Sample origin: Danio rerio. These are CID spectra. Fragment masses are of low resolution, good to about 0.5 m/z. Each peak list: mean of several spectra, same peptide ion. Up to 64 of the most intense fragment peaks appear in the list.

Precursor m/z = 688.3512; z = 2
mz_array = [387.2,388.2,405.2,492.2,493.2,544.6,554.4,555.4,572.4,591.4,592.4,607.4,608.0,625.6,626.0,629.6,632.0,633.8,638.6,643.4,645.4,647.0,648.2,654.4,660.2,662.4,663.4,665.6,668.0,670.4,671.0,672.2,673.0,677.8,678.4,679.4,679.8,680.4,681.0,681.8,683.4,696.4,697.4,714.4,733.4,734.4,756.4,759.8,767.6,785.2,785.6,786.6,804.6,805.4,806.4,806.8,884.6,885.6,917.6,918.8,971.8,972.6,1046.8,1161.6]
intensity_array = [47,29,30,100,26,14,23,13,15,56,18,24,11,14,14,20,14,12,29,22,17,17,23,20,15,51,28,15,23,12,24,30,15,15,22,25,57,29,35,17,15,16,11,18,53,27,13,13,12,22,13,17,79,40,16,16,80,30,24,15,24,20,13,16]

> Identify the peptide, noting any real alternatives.
LTDEIAAAVSEEK (near certain)

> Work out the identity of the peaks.
492.2 y4
884.6 b9
804.6 y8
679.8 parent-18(2+)
591.4 y5
733.4 y7
662.4 y6
805.4 y8 M+1
405.2 y3
885.6 b9 M+1
663.4 y6 M+1
734.4 y7 M+1
493.2 y4 M+1
917.6 y9
554.4 b5-18
643.4 b6
714.4 b7
592.4 y5 M+1
696.4 b7-18
1161.6 y11
572.4 b5
632.0 y12(2+)
785.6 b8
1046.8 y10

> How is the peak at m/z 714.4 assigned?
m/z 714.4, ion b7, the first 7 residues (LTDEIAA), charge 1+.